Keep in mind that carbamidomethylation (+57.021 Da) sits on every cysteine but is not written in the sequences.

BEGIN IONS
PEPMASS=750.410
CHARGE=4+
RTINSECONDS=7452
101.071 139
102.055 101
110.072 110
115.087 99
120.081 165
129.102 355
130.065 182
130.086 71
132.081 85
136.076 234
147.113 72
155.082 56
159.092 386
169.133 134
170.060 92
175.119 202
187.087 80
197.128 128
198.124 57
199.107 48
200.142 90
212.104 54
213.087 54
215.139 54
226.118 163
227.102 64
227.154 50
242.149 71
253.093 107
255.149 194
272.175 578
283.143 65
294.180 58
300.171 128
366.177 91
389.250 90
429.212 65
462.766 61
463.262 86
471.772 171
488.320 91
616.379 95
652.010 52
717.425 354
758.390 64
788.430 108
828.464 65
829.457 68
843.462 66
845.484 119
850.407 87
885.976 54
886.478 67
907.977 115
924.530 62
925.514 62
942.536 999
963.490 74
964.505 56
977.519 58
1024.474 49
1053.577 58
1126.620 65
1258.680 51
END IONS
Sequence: WIEAGPVVLKHPASEAEIQPQTQVTLR selected as M+1
Reliability: fairly confident, 90%
Mods: none; Matched intensity: 60%; Cleavages seen: 10 of 26; From protein: Inactive tyrosine-protein kinase 7 (PTK7, Q13308); Protein's organism: Homo sapiens; Precursor neutral mass: 2997.611 Da (M+1 peak); Stretches of unproven order: W1-I2, A4-E17, I18-Q19, T25-L26
Fragment matches: imm. Q = 101.071, imm. E = 102.055, imm. H = 110.072, internal GP = 155.082, imm. W = 159.092, internal PV-28 = 169.133, y1 = 175.119, internal PV = 197.128, internal QP-28 = 198.124, internal TL = 215.139, internal QP = 226.118, internal IQ = 242.149, a2 = 272.175, b2 = 300.171, y3 = 389.250, b3 = 429.212, y8-18^2+ = 462.766, y8-17^2+ = 463.262, y8^2+ = 471.772, y4 = 488.320, y5 = 616.379, y6 = 717.425, y7-17 = 828.464, y7 = 845.484, b17^2+ = 907.977, y8-18 = 924.530, y8-17 = 925.514, y8 = 942.536, y9-17 = 1053.577

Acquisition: Sample source (organism): Homo sapiens. Sample details: material: primary fibroblasts; treatment: untreated control; extract: cytoplasmic fraction; method: LC-MS/MS data-dependent, Q Exactive, label-free. Protease for the digest: trypsin. Tandem mass spectra were obtained by HCD.